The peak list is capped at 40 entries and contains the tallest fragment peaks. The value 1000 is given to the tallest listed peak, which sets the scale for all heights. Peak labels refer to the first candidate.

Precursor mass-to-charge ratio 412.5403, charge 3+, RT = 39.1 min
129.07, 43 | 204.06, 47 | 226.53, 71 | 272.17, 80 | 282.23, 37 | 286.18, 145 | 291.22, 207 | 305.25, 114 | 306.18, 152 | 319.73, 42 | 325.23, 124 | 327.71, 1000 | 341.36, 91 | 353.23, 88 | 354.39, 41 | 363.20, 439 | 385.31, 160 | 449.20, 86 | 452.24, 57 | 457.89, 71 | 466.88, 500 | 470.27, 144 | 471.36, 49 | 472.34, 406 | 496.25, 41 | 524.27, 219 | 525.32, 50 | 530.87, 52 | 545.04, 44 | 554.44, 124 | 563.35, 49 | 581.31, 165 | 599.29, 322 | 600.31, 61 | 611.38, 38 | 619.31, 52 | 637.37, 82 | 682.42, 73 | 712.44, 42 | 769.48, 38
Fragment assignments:
y2 +GK 204.06
y3 +H 341.36
y4 +E 470.27
y5 +E 599.29
y6 +I 712.44
y7 +G 769.48
y7^2 385.31
y8^2 +Y 466.88
y9^2 +K 530.87
b4 524.27
b5 +I 637.37
y1-H2O 129.07
y4-H2O 452.24
y5-H2O 581.31
y5-H2O^2 291.22
y8-H2O^2 457.89
b2-H2O 286.18
b3-H2O 449.20
b5-H2O 619.31
a4 496.25
y4 M+1 471.36
b4 M+1 525.32
y5 M+1 600.31
Shortlist: {"[Formyl]-FKYGIEEHGK": "strong, 85%"}
Formula: C57H82N14O17; Share of listed intensity explained: 48%; Cleavages seen: 8 of 9; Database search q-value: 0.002; Measured neutral mass: 1234.599 Da; Order taken from the database: G9-K10

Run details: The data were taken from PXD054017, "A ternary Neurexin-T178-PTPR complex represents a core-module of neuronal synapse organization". Organisms in this study: Mus musculus and Rattus norvegicus. Digestion protease: trypsin. The technique used to fragment the peptides was CID. Low-resolution MS/MS; allow 0.5 m/z on fragment masses.